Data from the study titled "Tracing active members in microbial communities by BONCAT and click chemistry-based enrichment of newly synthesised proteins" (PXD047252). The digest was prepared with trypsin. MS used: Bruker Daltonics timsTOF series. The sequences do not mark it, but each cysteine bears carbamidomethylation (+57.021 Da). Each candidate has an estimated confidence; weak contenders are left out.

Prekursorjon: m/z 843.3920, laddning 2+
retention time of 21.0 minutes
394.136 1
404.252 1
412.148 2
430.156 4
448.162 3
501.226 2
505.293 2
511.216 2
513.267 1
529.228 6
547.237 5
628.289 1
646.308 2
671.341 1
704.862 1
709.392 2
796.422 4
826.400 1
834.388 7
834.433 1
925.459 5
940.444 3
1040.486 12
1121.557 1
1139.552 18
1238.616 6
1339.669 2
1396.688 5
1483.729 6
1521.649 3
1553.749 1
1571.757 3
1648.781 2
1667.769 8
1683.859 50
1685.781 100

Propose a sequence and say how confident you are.
DSSGTVVDESGFTKEK
Probability: 99%

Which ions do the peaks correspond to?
{"404.252": "y3", "505.293": "y4", "709.392": "y6", "796.422": "y7", "925.459": "y8", "1040.486": "y9", "1139.552": "y10", "1238.616": "y11", "1339.669": "y12", "1396.688": "y13", "1483.729": "y14", "448.162": "b5", "547.237": "b6", "646.308": "b7", "1121.557": "y10-H2O", "1553.749": "y15-NH3", "430.156": "b5-H2O", "529.228": "b6-H2O", "628.289": "b7-H2O", "1521.649": "b15-H2O", "834.388": "p-H2O++", "1685.781": "p"}

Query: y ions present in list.
y3, y4, y6, y7, y8, y9, y10, y11, y12, y13 and y14.

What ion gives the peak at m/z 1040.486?
Ion: y9. m/z: 1040.486. Corresponds to the last 9 residues (DESGFTKEK), charge 1+.